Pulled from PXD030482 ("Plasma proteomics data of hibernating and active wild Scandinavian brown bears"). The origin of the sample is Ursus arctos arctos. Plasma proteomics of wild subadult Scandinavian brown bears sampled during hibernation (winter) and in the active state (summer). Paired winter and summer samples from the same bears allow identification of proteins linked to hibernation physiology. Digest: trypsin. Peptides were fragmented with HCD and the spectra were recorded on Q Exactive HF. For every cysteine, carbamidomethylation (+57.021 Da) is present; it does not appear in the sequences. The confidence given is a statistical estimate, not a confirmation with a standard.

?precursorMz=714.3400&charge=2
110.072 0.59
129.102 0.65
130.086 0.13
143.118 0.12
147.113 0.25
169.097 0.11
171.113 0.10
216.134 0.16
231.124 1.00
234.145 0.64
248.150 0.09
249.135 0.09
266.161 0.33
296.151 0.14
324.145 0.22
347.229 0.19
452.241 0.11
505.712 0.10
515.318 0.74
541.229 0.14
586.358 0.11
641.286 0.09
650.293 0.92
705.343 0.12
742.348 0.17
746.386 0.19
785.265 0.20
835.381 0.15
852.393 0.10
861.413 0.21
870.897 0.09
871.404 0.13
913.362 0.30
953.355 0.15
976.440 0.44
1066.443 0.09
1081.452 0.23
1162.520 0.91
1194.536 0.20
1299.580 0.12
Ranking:
  KHWDDCAPALSK | 99%
Calculated mass: 1426.6663 Da; Precursor error: -0.6 ppm
Annotation: 110.07 (Imm-H); 129.10 (y1-H2O); 130.09 (y1-NH3); 147.11 (y1); 169.10 (int(AP)); 216.13 (y2-H2O); 234.15 (y2); 248.15 (b2-H2O); 249.14 (b2-NH3); 266.16 (b2); 296.15 (int(HW-CO)); 324.15 (int(HW)); 347.23 (y3); 452.24 (b3); 505.71 (b8++); 515.32 (y5); 541.23 (b9++); 586.36 (y6); 641.29 (b11++); 650.29 (y11++); 746.39 (y7); 861.41 (y8); 913.36 (b7); 976.44 (y9); 1081.45 (b9); 1162.52 (y10); 1194.54 (b10); 1299.58 (y11)